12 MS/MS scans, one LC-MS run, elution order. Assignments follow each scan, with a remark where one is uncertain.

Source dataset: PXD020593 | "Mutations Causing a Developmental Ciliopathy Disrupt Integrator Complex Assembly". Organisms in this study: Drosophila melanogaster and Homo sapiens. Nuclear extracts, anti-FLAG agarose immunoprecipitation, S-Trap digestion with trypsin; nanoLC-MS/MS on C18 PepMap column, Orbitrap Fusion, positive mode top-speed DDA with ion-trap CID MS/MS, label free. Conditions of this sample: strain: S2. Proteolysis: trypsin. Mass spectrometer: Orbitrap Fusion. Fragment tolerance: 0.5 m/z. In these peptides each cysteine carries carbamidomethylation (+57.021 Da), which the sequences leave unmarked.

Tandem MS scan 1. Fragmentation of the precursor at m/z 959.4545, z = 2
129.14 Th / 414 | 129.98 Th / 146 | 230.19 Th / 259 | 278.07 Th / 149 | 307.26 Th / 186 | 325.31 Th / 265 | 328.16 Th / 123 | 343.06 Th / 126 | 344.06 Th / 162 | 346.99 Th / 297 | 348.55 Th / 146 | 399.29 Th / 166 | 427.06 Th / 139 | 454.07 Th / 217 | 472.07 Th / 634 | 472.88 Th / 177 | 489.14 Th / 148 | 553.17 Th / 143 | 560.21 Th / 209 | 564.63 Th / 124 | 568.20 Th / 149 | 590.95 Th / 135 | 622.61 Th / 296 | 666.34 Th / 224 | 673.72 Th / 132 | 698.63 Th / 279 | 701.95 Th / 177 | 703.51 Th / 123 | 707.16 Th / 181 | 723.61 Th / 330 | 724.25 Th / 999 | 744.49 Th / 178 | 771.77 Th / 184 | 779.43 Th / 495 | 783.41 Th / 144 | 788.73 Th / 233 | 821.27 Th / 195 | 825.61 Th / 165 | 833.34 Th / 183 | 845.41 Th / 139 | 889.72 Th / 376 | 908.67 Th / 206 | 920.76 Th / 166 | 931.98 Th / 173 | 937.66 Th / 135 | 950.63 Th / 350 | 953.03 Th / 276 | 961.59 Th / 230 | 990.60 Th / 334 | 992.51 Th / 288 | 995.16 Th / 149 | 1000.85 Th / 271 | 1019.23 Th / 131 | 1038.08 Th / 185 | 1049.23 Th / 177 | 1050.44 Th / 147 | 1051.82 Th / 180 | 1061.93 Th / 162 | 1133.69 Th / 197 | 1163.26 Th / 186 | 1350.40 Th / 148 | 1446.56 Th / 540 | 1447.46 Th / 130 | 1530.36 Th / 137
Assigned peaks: 346.99 = y3 +ATR, 821.27 = y7, 1163.26 = y10 +DKV, 1446.56 = y13 +PGE, 724.25 = y13^2+, 230.19 = b2 +TK, 343.06 = b3 +L, 472.07 = b4 +E, 779.43 = y14-H2O^2+, 325.31 = b3-H2O, 454.07 = b4-H2O, 950.63 = precursor-H2O^2+, 472.88 = b4 13C, 1447.46 = y13 13C
Match: TKLEPGEDKVDDEDATR (99%)
PTMs: none; Chemical formula: C78H128N22O34; Protein match: Integrator complex subunit 5 (omd, Q9VFS6); Organism: Drosophila melanogaster

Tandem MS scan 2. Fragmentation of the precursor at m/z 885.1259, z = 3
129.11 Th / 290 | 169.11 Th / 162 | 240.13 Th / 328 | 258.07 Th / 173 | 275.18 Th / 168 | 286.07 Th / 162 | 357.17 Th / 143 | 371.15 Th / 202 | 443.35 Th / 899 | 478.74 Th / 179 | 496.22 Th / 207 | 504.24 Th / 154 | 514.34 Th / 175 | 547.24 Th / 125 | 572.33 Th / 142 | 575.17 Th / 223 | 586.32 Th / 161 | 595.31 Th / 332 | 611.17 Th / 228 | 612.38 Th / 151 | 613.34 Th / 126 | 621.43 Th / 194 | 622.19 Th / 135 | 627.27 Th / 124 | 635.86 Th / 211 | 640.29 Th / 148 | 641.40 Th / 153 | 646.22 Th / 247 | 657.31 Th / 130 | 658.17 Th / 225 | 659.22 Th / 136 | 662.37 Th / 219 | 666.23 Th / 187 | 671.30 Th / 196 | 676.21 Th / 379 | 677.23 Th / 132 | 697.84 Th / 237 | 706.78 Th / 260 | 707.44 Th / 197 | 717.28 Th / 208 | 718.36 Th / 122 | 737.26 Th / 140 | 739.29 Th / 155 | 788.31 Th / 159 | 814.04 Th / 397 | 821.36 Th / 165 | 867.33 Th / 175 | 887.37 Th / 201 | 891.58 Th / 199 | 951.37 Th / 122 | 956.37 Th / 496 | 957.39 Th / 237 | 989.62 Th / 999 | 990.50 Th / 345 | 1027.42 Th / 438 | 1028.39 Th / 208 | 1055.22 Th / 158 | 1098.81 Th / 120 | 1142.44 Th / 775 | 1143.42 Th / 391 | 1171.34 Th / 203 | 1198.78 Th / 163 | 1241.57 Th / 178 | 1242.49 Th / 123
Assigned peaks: nothing assigned
Match: none found

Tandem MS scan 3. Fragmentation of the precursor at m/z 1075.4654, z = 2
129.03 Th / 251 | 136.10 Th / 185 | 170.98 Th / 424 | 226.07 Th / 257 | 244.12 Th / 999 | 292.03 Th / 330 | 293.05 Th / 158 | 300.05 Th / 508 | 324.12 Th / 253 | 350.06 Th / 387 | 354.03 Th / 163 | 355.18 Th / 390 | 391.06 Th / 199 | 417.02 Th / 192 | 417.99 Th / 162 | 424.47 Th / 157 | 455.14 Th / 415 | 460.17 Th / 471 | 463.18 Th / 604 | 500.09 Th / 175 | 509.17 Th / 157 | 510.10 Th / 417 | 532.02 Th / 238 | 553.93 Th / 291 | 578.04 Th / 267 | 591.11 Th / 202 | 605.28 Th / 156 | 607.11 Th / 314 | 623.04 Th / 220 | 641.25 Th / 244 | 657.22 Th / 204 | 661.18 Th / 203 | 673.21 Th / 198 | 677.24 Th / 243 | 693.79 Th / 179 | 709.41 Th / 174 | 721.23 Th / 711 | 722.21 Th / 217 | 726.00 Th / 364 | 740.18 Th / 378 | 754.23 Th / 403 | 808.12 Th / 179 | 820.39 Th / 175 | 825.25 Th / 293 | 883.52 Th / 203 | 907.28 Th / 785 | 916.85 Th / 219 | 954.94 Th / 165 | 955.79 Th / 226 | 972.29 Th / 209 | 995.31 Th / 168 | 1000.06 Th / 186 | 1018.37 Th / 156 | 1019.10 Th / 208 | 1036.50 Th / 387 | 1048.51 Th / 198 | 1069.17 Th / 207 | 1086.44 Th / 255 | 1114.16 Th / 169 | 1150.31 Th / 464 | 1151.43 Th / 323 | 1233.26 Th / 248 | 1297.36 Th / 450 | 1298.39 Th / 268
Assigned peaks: 244.12 = y2 +PK, 460.17 = y4 +SE, 607.11 = y5 +M[Oxidation], 721.23 = y6 +N, 820.39 = y7 +V, 907.28 = y8 +S, 1036.50 = y9 +E, 1150.31 = y10 +N, 1297.36 = y11 +F, 1019.10 = y17^2+, 170.98 = b2 +IG, 300.05 = b3 +E, 463.18 = b4 +Y, 623.04 = b5 +C, 754.23 = b6 +M, 129.03 = y1-H2O, 226.07 = y2-H2O, 1018.37 = y9-H2O, 605.28 = b5-H2O, 825.25 = a7, 972.29 = a8, 1086.44 = a9, 136.10 = immonium Y, 722.21 = y6 13C, 1151.43 = y10 13C, 1298.39 = y11 13C
Match: IGEYCMVFNESVNM[Oxidation]SEPK (99%)
PTMs: oxidation on M14; Chemical formula: C91H140N22O32S3; Protein match: SOSS complex subunit B homolog (CG5181, Q9VM17); Organism: Drosophila melanogaster

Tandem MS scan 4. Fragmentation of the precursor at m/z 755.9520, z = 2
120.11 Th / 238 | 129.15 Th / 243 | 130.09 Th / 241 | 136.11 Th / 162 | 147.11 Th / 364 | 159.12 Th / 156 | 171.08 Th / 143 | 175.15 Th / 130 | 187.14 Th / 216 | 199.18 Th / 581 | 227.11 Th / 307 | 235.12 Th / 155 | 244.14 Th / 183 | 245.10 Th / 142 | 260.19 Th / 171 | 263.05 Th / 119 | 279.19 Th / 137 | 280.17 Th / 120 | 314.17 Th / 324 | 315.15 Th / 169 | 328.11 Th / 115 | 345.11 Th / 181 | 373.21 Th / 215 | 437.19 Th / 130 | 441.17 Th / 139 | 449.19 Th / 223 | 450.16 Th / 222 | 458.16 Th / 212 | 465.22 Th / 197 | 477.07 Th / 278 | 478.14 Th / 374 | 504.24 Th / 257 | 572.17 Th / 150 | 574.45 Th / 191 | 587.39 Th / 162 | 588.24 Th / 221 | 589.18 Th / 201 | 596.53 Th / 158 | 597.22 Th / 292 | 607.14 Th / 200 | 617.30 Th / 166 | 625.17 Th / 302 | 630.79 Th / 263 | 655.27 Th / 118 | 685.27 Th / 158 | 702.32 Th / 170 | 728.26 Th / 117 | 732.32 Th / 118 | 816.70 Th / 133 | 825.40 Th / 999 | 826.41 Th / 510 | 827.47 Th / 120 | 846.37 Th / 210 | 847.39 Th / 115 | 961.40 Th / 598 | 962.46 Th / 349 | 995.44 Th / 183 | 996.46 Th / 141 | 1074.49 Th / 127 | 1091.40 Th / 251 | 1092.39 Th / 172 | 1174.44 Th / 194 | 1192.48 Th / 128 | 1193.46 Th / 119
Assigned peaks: 175.15 = y1 +R, 728.26 = y7, 825.40 = y8 +P, 995.44 = y10 +GL, 227.11 = b2 +LL, 328.11 = b3 +T, 199.18 = a2, 826.41 = y8 13C, 996.46 = y10 13C
Match: LLTSTGLPGLAAQIR (60%)

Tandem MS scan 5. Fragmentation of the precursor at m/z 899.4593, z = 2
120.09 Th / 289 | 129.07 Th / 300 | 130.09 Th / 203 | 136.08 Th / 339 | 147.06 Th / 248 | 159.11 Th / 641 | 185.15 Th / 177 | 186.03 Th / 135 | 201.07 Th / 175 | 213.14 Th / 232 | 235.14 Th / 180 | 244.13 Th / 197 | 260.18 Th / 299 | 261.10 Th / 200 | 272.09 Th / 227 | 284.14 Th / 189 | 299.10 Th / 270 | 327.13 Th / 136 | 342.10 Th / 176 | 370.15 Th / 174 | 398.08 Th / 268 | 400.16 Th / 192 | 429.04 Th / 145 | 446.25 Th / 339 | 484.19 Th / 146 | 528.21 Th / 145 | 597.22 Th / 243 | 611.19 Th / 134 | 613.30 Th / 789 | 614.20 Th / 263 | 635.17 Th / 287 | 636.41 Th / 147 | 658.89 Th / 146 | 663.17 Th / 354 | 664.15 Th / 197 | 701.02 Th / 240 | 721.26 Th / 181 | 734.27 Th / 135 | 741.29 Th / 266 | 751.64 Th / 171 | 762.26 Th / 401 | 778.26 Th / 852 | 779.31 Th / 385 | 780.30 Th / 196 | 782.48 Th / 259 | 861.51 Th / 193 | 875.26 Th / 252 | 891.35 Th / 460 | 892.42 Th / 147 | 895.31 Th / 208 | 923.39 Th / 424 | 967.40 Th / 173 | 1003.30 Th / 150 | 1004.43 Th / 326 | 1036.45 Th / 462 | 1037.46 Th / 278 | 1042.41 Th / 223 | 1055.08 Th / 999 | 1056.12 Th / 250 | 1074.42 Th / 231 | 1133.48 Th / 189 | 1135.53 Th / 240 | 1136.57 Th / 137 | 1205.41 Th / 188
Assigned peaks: 147.06 = y1 +K, 260.18 = y2 +I, 446.25 = y3 +W, 923.39 = y8, 1036.45 = y9 +L, 1135.53 = y10 +V, 701.02 = y13^2+ +AGH, 782.48 = y14^2+ +Y, 235.14 = b2 +AY, 398.08 = b3 +Y, 663.17 = b6 +AGH, 762.26 = b7 +V, 875.26 = b8 +L, 1003.30 = b10 +GA, 1074.42 = b11 +A, 1205.41 = b12 +M, 129.07 = y1-H2O, 778.26 = y6-NH3, 370.15 = a3, 635.17 = a6, 734.27 = a7, 891.35 = precursor-NH3^2+, 120.09 = immonium F, 136.08 = immonium Y, 159.11 = immonium W, 664.15 = b6 13C, 779.31 = y6-NH3 13C, 1037.46 = y9 13C, 1136.57 = y10 13C
Match: AYYAGHVLGAAMFWIK (99%)
PTMs: none; Chemical formula: C88H124N20O19S; Protein match: Integrator complex subunit 11 (IntS11, Q9VAH9); Organism: Drosophila melanogaster

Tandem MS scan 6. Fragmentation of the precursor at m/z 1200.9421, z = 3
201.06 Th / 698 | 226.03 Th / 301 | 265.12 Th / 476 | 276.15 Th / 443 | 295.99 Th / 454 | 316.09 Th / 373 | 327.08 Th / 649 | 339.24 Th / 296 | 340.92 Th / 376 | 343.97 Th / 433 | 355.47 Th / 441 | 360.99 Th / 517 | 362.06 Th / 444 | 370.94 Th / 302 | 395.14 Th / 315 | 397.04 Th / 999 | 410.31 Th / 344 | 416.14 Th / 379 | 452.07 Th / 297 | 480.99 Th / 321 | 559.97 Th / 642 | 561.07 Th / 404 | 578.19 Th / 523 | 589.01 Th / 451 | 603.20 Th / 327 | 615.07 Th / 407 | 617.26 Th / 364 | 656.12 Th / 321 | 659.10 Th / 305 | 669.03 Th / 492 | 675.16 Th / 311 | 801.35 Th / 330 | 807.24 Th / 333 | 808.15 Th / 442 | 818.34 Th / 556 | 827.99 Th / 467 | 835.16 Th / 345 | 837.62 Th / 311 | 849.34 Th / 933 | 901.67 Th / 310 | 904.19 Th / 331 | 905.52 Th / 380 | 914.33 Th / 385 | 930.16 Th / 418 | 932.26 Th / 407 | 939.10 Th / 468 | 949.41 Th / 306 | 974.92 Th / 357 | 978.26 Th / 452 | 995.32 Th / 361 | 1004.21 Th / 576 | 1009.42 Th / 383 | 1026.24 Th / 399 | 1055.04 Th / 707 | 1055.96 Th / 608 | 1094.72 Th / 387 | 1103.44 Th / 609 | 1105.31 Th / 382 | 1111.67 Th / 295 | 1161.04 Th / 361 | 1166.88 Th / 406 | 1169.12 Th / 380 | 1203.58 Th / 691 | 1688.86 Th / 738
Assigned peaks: nothing assigned
Match: unknown

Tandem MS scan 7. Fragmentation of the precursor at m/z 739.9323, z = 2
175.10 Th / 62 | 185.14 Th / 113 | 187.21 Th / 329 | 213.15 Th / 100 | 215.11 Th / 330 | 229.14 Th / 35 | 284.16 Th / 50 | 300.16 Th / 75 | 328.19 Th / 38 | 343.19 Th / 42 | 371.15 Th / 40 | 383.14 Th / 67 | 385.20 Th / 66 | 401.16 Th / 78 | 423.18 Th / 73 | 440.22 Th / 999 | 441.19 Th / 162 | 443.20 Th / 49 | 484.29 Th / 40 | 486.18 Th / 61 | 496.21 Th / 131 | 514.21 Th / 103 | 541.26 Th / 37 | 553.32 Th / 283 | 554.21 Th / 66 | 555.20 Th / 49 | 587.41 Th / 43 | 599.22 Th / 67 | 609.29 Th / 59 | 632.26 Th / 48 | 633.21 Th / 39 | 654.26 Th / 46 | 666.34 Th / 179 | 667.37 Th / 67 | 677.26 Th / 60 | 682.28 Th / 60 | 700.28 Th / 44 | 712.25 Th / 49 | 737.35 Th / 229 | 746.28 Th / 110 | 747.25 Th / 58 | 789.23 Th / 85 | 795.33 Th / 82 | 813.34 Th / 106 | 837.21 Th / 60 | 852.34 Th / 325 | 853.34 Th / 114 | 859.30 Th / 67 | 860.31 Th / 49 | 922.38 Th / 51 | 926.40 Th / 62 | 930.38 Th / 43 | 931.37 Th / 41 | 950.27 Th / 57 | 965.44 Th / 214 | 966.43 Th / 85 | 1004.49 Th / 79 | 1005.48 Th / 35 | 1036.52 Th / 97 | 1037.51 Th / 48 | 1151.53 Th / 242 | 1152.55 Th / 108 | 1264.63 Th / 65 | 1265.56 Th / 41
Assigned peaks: nothing assigned
Match: unassigned

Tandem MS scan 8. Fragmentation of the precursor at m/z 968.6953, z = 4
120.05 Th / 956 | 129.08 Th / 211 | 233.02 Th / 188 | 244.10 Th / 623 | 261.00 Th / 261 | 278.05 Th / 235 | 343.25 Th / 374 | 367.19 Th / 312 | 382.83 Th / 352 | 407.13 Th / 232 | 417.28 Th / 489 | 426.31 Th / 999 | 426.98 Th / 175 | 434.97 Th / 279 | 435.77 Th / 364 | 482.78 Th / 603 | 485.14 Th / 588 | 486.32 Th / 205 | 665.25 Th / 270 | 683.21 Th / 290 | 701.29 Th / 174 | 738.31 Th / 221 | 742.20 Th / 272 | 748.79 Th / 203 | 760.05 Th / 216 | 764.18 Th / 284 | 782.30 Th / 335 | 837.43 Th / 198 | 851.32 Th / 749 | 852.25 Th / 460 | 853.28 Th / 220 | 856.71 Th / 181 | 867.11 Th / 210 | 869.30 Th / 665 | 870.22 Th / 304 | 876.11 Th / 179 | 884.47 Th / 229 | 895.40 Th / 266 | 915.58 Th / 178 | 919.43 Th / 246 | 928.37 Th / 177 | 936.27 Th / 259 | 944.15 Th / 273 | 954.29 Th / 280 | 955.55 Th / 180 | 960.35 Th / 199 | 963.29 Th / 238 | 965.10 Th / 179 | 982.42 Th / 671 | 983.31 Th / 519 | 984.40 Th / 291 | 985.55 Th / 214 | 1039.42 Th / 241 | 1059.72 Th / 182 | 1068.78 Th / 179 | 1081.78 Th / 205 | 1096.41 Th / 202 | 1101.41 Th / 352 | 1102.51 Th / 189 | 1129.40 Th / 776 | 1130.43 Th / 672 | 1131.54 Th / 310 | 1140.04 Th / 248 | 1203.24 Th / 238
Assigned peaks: nothing assigned
Match: no confident match

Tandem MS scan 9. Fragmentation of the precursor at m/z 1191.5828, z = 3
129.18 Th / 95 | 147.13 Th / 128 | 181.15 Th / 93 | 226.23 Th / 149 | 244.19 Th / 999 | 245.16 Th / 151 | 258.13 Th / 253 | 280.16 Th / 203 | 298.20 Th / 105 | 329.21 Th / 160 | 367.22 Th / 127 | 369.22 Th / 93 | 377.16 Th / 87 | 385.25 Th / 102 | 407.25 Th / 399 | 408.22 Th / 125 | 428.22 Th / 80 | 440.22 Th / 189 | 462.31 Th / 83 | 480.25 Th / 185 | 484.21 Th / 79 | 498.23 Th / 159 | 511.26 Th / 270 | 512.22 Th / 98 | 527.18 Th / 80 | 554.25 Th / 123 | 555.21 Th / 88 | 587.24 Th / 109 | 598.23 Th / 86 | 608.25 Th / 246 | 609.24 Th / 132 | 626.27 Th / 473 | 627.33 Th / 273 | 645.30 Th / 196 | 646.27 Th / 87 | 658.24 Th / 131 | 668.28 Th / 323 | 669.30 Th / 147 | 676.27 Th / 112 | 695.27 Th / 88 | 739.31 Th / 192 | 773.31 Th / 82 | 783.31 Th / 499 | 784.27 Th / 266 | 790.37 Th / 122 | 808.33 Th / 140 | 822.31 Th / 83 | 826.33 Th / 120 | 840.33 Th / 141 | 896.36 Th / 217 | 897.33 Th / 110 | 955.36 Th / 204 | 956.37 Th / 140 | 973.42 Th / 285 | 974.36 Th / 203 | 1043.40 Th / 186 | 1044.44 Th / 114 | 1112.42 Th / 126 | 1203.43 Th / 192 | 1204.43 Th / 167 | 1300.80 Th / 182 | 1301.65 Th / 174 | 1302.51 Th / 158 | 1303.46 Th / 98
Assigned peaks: 147.13 = y1 +K, 598.23 = y5, 658.24 = b7, 773.31 = b8 +D, 822.31 = b17^2+, 129.18 = y1-H2O, 440.22 = b5-H2O, 527.18 = b6-H2O
Match: ISLGSSIDSVSEGPLLSEGSLSEEEGDQDGQPLLK (40%)

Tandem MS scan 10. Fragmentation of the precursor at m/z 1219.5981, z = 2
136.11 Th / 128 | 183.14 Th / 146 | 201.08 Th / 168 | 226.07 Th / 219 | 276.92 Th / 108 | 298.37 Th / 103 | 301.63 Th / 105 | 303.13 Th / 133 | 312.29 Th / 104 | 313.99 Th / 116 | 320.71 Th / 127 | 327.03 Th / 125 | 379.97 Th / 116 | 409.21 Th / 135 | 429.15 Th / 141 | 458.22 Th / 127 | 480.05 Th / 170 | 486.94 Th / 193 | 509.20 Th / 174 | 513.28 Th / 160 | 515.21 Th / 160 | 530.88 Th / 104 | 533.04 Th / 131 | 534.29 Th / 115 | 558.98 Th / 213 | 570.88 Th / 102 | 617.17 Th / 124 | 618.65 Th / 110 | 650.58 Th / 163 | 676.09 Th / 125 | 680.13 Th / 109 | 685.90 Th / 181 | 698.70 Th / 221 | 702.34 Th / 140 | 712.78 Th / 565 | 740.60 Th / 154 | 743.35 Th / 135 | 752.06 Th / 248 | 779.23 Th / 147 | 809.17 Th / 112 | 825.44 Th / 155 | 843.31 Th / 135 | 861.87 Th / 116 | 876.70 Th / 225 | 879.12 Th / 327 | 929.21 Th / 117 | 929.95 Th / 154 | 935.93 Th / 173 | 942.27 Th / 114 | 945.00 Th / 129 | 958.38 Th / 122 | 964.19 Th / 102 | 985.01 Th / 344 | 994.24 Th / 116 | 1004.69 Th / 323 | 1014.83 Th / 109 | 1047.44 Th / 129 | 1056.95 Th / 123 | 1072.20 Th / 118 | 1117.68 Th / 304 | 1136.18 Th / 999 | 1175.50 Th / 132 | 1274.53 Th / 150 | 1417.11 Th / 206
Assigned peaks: nothing assigned
Match: none found

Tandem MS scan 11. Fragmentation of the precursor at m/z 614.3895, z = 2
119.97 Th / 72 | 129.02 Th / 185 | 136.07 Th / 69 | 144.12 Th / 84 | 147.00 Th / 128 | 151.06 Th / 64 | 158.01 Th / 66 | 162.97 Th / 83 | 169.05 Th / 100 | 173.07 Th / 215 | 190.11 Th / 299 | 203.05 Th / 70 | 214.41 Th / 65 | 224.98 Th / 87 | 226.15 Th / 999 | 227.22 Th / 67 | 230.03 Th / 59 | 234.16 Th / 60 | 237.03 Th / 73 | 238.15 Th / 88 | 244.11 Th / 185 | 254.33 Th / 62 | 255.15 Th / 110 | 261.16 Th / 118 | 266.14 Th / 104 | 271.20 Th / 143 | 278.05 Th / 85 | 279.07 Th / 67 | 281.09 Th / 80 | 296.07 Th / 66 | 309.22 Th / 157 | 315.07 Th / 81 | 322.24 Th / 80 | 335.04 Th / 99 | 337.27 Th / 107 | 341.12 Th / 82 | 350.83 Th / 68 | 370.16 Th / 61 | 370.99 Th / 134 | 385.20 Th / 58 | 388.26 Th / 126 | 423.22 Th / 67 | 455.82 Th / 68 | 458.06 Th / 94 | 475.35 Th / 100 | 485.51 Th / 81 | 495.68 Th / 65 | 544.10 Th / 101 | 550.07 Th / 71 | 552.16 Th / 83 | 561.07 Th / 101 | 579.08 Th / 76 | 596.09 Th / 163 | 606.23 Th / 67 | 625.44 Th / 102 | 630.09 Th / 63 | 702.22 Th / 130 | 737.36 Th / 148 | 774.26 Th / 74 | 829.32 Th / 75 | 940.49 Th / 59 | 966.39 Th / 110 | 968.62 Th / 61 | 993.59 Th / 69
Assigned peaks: nothing assigned
Match: no reliable match

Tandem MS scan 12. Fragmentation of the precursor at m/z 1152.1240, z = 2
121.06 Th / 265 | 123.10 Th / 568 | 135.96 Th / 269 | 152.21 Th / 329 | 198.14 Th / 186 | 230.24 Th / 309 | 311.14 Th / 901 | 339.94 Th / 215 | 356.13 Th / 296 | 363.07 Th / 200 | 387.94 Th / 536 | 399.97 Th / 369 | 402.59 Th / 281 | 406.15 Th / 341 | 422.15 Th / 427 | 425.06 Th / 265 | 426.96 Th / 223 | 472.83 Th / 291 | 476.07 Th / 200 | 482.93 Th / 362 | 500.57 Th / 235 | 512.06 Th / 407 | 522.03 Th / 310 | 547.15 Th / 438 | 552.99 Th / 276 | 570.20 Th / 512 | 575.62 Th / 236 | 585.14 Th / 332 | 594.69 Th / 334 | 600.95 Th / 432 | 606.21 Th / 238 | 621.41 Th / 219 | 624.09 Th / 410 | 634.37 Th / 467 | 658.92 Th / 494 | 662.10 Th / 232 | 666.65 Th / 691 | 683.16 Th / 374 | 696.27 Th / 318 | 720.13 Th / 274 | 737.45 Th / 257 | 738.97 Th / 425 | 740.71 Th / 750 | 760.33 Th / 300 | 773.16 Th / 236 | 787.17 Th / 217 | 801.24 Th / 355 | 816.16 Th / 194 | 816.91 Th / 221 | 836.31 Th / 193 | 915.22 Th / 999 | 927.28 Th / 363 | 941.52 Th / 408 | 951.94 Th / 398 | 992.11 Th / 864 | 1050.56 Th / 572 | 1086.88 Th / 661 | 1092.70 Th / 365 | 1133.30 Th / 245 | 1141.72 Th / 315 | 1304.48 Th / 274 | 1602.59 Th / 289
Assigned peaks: nothing assigned
Match: not identified